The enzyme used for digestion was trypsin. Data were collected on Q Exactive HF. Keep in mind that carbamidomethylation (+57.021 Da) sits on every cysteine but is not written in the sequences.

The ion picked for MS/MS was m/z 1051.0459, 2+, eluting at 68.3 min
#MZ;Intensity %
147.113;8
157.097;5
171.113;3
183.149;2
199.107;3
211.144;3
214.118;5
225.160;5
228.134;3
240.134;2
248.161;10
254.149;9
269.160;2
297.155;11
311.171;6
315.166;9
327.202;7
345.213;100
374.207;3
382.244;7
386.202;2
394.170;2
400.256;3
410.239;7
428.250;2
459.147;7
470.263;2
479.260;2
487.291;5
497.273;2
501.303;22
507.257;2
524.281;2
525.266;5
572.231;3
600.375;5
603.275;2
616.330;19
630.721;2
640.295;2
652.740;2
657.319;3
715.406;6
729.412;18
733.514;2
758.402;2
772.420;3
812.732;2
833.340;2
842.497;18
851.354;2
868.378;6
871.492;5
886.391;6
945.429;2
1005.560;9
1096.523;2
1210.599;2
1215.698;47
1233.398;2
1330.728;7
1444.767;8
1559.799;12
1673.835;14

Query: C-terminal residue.
K (lysine).

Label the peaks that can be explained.
147.113 (y1), 248.161 (y2), 345.213 (y3), 501.303 (y5), 616.330 (y6), 729.412 (y7), 842.497 (y8), 1005.560 (y9), 1215.698 (y11), 1330.728 (y12), 1444.767 (y13), 1559.799 (y14), 1673.835 (y15), 157.097 (b2), 214.118 (b3), 315.166 (b4), 428.250 (b5), 657.319 (b7), 886.391 (b9), 1096.523 (b11), 327.202 (y3-18), 297.155 (b4-18), 410.239 (b5-18), 524.281 (b6-18), 525.266 (b6-17), 640.295 (b7-17), 868.378 (b9-18), 400.256 (a5), 171.113 (int. PT-28), 183.149 (int. PL-28), 199.107 (int. PT), 211.144 (int. PL), 228.134 (int. LN), 254.149 (int. GVP), 374.207 (int. PLY), 386.202 (int. GTLN), 459.147 (int. NDND), 487.291 (int. PLYI), 600.375 (int. PLYII), 715.406 (int. PLYIID)

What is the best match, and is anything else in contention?
GVGTLNDNDPLYIIDGVPTK (confidence 0.99)

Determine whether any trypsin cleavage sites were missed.
No missed sites.

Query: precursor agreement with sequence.
With a calculated m/z of 1051.0442, the error comes to +1.6 ppm.